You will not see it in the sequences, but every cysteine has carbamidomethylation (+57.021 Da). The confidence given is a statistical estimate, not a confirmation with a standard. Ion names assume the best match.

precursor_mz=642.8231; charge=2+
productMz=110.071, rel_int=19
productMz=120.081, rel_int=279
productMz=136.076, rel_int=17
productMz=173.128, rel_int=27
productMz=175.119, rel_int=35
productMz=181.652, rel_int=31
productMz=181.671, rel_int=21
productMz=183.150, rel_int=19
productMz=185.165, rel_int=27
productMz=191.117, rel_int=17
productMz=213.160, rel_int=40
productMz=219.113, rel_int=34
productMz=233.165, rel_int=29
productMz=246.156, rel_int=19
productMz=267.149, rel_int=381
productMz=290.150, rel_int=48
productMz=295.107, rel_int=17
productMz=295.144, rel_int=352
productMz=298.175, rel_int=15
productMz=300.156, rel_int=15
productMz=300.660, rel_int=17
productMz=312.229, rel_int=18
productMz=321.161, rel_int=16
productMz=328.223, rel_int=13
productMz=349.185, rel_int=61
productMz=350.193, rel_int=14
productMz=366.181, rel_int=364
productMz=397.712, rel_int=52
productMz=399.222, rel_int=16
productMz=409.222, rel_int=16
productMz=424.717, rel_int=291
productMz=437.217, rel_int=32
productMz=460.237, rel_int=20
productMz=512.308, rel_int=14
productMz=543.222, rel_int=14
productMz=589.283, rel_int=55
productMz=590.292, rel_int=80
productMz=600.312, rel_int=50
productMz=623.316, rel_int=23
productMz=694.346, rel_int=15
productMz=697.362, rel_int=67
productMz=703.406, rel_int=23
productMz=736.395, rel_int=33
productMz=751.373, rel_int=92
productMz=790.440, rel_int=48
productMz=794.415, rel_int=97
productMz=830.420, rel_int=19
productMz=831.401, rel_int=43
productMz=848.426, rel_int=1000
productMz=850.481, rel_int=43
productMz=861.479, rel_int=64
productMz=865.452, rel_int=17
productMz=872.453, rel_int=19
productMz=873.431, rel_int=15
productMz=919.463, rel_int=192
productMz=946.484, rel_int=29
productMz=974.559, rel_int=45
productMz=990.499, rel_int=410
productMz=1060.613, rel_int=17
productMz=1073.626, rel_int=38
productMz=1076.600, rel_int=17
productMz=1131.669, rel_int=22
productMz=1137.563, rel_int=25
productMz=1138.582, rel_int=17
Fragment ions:
175.119: y1 +R
694.346: y5
751.373: y6 +G
848.426: y7 +P
424.717: y7(2+)
919.463: y8 +A
460.237: y8(2+)
990.499: y9 +A
1137.563: y10 +F
295.144: b2 +FF
366.181: b3 +A
437.217: b4 +A
590.292: y4-17
830.420: y7-18
831.401: y7-17
267.149: a2
409.222: a4
191.117: int. FA-28
219.113: int. FA
290.150: int. FAA
120.081: imm F
Assignment: FFAAPGSW[+31.9898]TLR
Assignment confidence: probable, 85%
Calculated monoisotopic mass: 1283.6299 Da; Precursor mass error: +1.4 ppm; Matched intensity: 75%; Bonds covered: 7 of 10; Organism: Mycobacterium tuberculosis

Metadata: The origin of the sample is Mycobacterium tuberculosis H37Rv. For digestion, trypsin was used. The mass spectrometer was Orbitrap Eclipse.